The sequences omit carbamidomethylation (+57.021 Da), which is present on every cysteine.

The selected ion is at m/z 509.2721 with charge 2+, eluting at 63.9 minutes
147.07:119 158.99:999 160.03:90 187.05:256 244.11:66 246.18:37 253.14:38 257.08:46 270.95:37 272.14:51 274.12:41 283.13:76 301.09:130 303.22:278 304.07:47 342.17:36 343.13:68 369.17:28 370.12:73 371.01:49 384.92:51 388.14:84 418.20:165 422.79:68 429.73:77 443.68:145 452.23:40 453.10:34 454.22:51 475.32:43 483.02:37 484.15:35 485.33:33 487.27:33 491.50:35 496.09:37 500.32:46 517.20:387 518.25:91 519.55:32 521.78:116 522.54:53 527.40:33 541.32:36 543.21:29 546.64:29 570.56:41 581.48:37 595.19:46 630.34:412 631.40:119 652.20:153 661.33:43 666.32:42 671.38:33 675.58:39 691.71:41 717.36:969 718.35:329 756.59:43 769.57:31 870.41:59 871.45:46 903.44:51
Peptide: GGWSIVDGVK, 99%
Modifications: none
Molecular formula: C46H72N12O14
Calculated mass: 1016.5291 Da
Precursor mass error: +0.5 ppm
Intensity explained: 63%
Bond coverage: 8 of 9
Protein match: Uncharacterized protein (HMPREF0389_00797, D6GQ22)
Protein's organism: Filifactor alocis
Fragment annotation: 147.07 y1+ | 158.99 immonium W | 246.18 y2+ | 283.13 b3-H2O+ | 301.09 b3+ | 303.22 y3+ | 370.12 b4-H2O+ | 388.14 b4+ | 418.20 y4+ | 452.23 y8++ | 517.20 y5+ | 518.25 y5+ isotope | 630.34 y6+ | 631.40 y6+ isotope | 717.36 y7+ | 718.35 y7+ isotope | 903.44 y8+

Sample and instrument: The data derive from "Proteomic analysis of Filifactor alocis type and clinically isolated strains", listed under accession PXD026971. The sample comes from Filifactor alocis. Experimental condition: material: cells; medium: fastidious anaerobe agar; time: 3 days; extract: tryptic digest (PreOmics iST). The digest was prepared with trypsin. Mass spectrometer Orbitrap Fusion, fragmentation HCD. Expect fragment mass errors of up to 0.5 m/z.